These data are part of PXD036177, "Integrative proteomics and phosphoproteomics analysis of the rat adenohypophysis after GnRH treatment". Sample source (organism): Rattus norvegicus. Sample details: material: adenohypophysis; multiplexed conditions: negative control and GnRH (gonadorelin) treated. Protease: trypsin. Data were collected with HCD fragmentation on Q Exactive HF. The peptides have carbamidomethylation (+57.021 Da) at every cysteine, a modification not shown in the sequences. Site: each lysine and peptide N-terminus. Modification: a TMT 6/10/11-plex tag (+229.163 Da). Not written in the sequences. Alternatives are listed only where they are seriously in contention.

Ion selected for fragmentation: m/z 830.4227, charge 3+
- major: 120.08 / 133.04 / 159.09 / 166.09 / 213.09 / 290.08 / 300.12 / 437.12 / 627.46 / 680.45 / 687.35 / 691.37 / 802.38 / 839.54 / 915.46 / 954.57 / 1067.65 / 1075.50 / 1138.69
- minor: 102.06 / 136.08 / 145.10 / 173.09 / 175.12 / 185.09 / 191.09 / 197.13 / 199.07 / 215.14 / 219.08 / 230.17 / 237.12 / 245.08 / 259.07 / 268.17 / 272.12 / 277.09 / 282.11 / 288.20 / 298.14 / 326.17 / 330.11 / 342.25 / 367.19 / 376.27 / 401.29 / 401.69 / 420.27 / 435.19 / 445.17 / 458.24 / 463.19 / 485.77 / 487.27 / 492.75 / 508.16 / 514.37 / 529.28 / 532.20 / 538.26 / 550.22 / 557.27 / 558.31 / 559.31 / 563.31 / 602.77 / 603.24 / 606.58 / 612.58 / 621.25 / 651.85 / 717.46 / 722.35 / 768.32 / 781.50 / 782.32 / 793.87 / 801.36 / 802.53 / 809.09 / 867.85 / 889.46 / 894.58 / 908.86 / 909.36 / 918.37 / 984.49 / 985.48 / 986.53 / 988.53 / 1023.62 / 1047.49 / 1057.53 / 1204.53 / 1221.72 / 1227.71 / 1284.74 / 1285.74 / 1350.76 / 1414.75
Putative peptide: GEAAEDLCEM(+15.99)ALDPDLLLLR 99%
Modified residues: oxidation on M10
Molecular formula: C103[13C]4H178N25[15N]O37S2
Monoisotopic mass: 2488.2392 Da
Precursor mass error: +2.8 ppm
Matched intensity: 58%
Bond coverage: 16 of 19
Observed mass: 2488.246 Da
Ion assignments:
y1 175.12
y2 288.20
y3 401.29
y4 514.37
y5 627.46
y7 839.54
y7^2 420.27
y8 954.57
y9 1067.65
y10 1138.69
y11 1285.74
y12 1414.75
b3 487.27
b4 558.31
b5 687.35
b6 802.38
b7 915.46
b8 1075.50
b9 1204.53
y11-64 1221.72
y12-64 1350.76
a8 1047.49
prec-64^3 809.09
int(DP-28) 185.09
int(M(+15.99)A-28) 191.09
int(DP) 213.09
int(M(+15.99)A) 219.08
int(ED) 245.08
int(EM(+15.99)-18) 259.07
int(EAA) 272.12
int(EM(+15.99)) 277.09
int(CE) 290.08
int(LDP) 326.17
int(CEM(+15.99)) 437.12
int(CEM(+15.99)A) 508.16
imm. E 102.06
imm. C(cam) 133.04
intact tag 230.17